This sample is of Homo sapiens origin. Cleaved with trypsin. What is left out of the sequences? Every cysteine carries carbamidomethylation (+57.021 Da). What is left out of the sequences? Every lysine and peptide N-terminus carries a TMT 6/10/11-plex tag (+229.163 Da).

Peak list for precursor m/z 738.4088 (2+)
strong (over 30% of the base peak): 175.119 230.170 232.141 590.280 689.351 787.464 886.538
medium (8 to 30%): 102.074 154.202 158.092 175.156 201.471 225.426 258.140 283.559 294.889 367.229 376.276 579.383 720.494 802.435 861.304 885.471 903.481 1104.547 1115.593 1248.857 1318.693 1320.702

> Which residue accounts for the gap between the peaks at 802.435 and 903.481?
A gap of 101.046 fits threonine (T), residue mass 101.048.

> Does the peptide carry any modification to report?
No.

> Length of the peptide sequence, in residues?
The peptide is 11 residues long.

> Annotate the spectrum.
y1 at 175.12; y2 at 232.14; y7 at 787.46; y8 at 886.54; b3 at 590.28; b4 at 689.35; b5 at 802.44; b6 at 903.48; y1-NH3 at 158.09; b6-H2O at 885.47; intact tag at 230.17

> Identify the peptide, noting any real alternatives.
MNDVITVIEGR (confidence 99%)